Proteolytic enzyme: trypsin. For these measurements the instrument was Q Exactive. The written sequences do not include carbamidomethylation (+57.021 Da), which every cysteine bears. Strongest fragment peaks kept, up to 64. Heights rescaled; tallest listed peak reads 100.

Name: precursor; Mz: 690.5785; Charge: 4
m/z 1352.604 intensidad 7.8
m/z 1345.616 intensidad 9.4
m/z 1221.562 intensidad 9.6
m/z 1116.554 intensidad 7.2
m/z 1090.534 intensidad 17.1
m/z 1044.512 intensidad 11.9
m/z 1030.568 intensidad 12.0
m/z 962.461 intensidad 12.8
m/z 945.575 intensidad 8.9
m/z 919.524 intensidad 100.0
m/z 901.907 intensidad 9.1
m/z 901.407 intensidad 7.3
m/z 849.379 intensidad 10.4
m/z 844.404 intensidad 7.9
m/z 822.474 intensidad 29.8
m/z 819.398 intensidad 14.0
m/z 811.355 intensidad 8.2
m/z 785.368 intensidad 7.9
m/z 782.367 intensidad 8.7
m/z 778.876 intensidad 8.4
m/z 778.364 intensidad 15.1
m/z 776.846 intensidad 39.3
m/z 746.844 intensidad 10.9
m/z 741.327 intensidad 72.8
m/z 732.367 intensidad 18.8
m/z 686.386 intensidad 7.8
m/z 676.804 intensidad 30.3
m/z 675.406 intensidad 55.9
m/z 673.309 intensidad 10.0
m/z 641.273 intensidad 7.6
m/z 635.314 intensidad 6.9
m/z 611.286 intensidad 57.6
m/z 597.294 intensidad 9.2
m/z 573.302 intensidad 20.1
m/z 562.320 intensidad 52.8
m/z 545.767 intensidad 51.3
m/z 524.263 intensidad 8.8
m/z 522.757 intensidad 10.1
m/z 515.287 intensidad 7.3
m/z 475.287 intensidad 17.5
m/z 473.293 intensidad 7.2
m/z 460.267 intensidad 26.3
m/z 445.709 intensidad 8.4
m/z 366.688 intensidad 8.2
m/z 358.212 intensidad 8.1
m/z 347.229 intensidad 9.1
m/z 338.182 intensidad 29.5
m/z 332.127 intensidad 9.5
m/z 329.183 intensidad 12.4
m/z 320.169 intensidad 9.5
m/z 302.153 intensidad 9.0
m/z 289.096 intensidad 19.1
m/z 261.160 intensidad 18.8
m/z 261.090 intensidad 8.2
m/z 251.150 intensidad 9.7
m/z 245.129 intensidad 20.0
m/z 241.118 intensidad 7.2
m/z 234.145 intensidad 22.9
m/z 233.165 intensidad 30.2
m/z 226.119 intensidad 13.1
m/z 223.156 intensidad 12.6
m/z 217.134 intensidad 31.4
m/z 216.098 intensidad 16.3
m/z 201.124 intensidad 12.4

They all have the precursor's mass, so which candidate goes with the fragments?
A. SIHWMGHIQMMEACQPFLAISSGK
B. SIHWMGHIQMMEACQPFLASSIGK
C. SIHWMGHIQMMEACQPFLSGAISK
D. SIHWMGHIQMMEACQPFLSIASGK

C

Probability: 0.99
Identified fragments: 201.124 = b2; 216.098 = int(SGA); 217.134 = int(PF-CO); 223.156 = int(IH-CO); 226.119 = int(QP); 233.165 = int(FL-CO); 234.145 = y2; 245.129 = int(PF); 251.150 = int(IH); 261.090 = int(ME); 261.160 = int(FL); 289.096 = int(CQ); 320.169 = b3-H2O; 329.183 = int(LSGA); 332.127 = int(MEA); 338.182 = b3; 347.229 = y3; 358.212 = int(PFL); 460.267 = y9^2; 475.287 = y5; 515.287 = y10-H2O^2; 524.263 = b4; 545.767 = b9^2; 562.320 = y6; 573.302 = int(PFLSGA); 611.286 = b10^2; 675.406 = y7; 676.804 = b11^2; 741.327 = b12^2; 776.846 = b13^2; 822.474 = y8; 849.379 = b7; 919.524 = y9; 962.461 = b8; 1030.568 = y10-NH3; 1090.534 = b9; 1221.562 = b10; 1352.604 = b11